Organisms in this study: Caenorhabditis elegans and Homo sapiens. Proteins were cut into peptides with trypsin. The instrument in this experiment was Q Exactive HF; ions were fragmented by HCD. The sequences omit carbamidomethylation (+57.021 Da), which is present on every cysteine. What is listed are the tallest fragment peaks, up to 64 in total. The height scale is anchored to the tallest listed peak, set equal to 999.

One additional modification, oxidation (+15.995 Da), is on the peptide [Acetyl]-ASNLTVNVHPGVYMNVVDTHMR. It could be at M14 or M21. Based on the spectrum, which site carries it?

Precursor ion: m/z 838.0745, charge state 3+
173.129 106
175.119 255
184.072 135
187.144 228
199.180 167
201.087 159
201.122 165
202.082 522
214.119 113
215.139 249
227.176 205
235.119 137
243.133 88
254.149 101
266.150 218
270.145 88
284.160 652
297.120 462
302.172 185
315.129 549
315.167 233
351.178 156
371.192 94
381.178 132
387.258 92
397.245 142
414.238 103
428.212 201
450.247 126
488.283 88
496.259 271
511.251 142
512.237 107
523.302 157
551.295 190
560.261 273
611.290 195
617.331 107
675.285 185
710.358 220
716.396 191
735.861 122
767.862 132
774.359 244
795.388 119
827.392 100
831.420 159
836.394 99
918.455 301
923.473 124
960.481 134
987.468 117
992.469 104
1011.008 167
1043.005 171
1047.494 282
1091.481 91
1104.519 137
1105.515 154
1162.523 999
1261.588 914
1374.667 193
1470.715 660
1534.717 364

A modification at M21 accounts for y_4 at 560.261, y_5 at 675.285 and y_6 at 774.359, whereas one at M14 does not. The site is M21, and the peptide is written [Acetyl]-ASNLTVNVHPGVYMNVVDTHM[Oxidation]R.

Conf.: near certain
Fragment annotation: 1470.715: y_13-64, 315.129: b_3, 297.120: b_3-18, 1534.717: y_13, 560.261: y_4, 175.119: y_1, 774.359: y_6, 315.167: int(SNL), 710.358: y_6-64, 428.212: b_4, 611.290: y_5-64, 675.285: y_5, 1043.005: y_18^2, 1011.008: y_18-64^2, 201.087: b_2, 351.178: int(NVH), 511.251: b_5-18, 960.481: b_9-18, 767.862: y_13^2, 450.247: int(VNVH), 923.473: y_8-64, 735.861: y_13-64^2, 987.468: y_8, 512.237: b_5-17, 992.469: y_17^2, 414.238: int(TVNV), 254.149: int(PGV), 827.392: y_14-18^2, 836.394: y_14^2
Another precursor seems to contribute: LSTIVDESDVEEALR, 2+, precursor 838.43. Ions: 201.122: b_2, 302.172: b_3, 488.283: y_4, 716.396: y_6, 831.420: y_7, 918.455: y_8, 1047.494: y_9, 1162.523: y_10, 1261.588: y_11, 1374.667: y_12